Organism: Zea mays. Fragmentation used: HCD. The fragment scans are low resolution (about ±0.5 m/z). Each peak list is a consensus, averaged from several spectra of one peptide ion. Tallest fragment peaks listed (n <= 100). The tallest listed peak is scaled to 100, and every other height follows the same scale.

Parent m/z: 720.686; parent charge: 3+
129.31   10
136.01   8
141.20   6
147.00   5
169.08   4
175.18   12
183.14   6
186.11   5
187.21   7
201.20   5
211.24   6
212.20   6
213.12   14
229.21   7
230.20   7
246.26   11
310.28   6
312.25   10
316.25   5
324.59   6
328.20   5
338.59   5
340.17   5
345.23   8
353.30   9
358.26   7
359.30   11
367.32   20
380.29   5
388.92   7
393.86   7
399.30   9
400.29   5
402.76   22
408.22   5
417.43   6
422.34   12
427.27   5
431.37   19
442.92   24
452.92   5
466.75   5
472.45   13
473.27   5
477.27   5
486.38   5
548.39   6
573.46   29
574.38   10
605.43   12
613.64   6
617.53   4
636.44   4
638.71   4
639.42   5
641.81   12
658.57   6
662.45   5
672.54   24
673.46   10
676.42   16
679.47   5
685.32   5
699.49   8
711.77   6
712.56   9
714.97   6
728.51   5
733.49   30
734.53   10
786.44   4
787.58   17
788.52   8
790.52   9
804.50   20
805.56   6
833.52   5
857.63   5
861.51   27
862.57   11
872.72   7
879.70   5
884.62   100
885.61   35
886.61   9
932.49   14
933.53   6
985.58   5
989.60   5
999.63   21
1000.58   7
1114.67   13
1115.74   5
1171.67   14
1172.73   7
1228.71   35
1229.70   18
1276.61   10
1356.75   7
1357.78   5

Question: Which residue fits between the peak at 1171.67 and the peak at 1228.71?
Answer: Gap 57.04: glycine (G), residue mass 57.02.

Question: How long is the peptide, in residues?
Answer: A total of 25 residues.

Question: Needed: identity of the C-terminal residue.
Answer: Arginine, R.

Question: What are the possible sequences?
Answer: PAHGGGAGAGAGAGGDDPDVTLLAR (99%)

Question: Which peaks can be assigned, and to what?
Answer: 175.18 y1; 246.26 y2; 359.30 y3; 472.45 y4; 573.46 y5; 672.54 y6; 787.58 y7; 884.62 y8; 442.92 y8 2+; 999.63 y9; 1114.67 y10; 1171.67 y11; 1228.71 y12; 1356.75 y14; 477.27 b6; 548.39 b7; 605.43 b8; 676.42 b9; 733.49 b10; 367.32 b10 2+; 804.50 b11; 402.76 b11 2+; 861.51 b12; 431.37 b12 2+; 932.49 b13; 989.60 b14; 1276.61 b17; 229.21 y2-NH3; 345.23 b4-H2O; 786.44 b11-H2O; 422.34 b12-H2O 2+; 141.20 a2; 473.27 y4 iso1; 574.38 y5 iso1; 673.46 y6 iso1; 734.53 b10 iso1; 788.52 y7 iso1; 805.56 b11 iso1; 862.57 b12 iso1; 885.61 y8 iso1; 933.53 b13 iso1; 1000.58 y9 iso1; 1115.74 y10 iso1; 1172.73 y11 iso1; 1229.70 y12 iso1; 1357.78 y14 iso1

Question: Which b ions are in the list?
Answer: b6, b7, b8, b9, b10, b11, b12, b13, b14 and b17.